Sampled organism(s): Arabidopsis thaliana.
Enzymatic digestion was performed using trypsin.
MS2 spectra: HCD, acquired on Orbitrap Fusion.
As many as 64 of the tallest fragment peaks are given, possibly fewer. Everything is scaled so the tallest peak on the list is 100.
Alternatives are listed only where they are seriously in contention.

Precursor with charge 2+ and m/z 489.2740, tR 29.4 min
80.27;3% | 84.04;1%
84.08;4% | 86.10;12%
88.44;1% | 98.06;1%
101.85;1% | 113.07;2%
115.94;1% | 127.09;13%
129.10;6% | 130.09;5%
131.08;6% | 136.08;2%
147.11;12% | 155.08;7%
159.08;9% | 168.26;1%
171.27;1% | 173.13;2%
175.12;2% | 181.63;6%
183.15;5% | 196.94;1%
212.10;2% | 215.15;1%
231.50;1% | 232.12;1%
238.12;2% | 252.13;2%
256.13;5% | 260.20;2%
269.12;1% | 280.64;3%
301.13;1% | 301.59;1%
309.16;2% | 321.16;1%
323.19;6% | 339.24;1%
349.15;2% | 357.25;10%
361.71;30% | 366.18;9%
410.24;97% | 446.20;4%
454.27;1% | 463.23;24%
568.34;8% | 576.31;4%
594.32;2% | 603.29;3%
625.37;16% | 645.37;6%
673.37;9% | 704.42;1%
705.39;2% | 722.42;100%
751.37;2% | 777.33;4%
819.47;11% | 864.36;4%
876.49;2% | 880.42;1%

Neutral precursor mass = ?
Neutral mass = 2 × (m/z − 1.00728) = 976.533 Da.

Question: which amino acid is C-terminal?
Lysine, written K.

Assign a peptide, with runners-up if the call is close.
TGPPGPNPIK
Estimated confidence: firm, 99%

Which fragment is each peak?
147.11 -> y1 +K, 260.20 -> y2 +I, 357.25 -> y3 +P, 568.34 -> y5 +PN, 625.37 -> y6 +G, 722.42 -> y7 +P, 361.71 -> y7++, 819.47 -> y8 +P, 410.24 -> y8++, 876.49 -> y9 +G, 159.08 -> b2 +TG, 256.13 -> b3 +P, 129.10 -> y1-H2O, 130.09 -> y1-NH3, 705.39 -> y7-NH3, 238.12 -> b3-H2O, 603.29 -> b7-H2O, 131.08 -> a2, 127.09 -> internal GP-CO, 155.08 -> internal GP, 212.10 -> internal PN, 252.13 -> internal GPP, 269.12 -> internal GPN, 309.16 -> internal PNP, 366.18 -> internal PGPN, 463.23 -> internal PPGPN, 576.31 -> internal PGPNPI, 84.08 -> immonium K-NH3, 86.10 -> immonium L/I